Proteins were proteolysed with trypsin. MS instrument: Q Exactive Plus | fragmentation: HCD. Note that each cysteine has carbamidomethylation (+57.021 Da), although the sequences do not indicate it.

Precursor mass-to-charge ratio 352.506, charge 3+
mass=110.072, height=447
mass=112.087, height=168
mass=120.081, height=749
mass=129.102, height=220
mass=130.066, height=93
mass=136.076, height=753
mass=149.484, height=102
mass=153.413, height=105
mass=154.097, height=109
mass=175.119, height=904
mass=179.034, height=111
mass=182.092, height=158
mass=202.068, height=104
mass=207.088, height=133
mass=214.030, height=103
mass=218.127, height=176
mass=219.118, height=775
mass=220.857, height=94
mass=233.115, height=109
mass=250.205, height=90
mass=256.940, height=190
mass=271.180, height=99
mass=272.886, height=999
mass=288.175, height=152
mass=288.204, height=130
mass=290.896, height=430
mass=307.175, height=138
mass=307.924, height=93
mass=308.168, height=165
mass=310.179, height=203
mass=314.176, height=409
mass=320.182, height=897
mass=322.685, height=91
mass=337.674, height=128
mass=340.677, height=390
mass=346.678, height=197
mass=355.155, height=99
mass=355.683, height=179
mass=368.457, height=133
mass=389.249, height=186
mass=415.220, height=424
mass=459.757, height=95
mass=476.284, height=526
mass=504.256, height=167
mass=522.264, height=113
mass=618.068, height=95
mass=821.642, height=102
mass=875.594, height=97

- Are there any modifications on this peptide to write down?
  Yes. Modification(s): phosphorylation on S3.

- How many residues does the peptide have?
  The peptide is 8 residues long.

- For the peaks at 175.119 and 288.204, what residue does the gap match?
  A gap of 113.085 fits leucine or isoleucine (L/I), residue mass 113.084.

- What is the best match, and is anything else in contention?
  * KFS[+79.9663]HSTLR: almost certain

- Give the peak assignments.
  175.12: y1; 288.20: y2; 389.25: y3; 476.28: y4; 307.18: y5 2+; 271.18: y2-NH3; 415.22: y7-H3PO4 2+; 110.07: Imm-H; 112.09: Imm-R-NH3; 120.08: Imm-F

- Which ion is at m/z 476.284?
  m/z 476.284 is due to y4, that is, the last 4 residues (STLR), charge 1+.

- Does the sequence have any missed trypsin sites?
  missed=1; after K1.

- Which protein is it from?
  Cytochrome P450 2U1 (CYP2U1, Q7Z449), residues 179 to 186.

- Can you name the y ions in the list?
  y1, y2, y3, y4 and y5.